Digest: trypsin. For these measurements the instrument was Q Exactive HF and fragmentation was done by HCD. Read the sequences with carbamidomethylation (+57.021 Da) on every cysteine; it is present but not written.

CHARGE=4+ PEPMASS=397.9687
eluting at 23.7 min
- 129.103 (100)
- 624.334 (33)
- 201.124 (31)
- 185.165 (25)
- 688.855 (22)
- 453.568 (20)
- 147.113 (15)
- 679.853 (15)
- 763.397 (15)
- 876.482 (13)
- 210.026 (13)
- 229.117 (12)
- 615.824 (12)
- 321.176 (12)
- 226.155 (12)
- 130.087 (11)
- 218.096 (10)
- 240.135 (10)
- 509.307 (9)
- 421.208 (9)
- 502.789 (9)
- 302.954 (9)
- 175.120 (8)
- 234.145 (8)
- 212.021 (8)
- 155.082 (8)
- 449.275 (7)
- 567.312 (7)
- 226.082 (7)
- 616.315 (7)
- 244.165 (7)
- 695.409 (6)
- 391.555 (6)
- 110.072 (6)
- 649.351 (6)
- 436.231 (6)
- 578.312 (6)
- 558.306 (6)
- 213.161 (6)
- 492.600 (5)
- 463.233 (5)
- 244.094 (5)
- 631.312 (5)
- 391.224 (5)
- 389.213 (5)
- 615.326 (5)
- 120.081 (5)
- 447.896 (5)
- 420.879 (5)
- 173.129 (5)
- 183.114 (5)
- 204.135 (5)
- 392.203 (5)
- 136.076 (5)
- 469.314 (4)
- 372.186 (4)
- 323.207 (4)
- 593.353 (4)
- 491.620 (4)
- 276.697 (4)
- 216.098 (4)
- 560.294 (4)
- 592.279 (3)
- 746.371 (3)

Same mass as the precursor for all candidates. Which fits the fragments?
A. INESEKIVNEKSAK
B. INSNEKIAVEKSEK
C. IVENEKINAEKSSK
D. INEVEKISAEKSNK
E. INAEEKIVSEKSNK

Answer: C

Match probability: 0.99
Identified fragments: 129.103 = y1-H2O, 130.087 = y1-NH3, 147.113 = y1, 185.165 = a2, 213.161 = b2, 234.145 = y2, 321.176 = y3, 372.186 = NEK internal, 449.275 = y4, 492.600 = y13^3, 502.789 = y9^2, 558.306 = y10-H2O^2, 567.312 = y10^2, 578.312 = y5, 615.326 = y11-H2O^2, 615.824 = y11-NH3^2, 624.334 = y11^2, 649.351 = y6, 679.853 = y12-H2O^2, 688.855 = y12^2, 746.371 = y7-NH3, 763.397 = y7, 876.482 = y8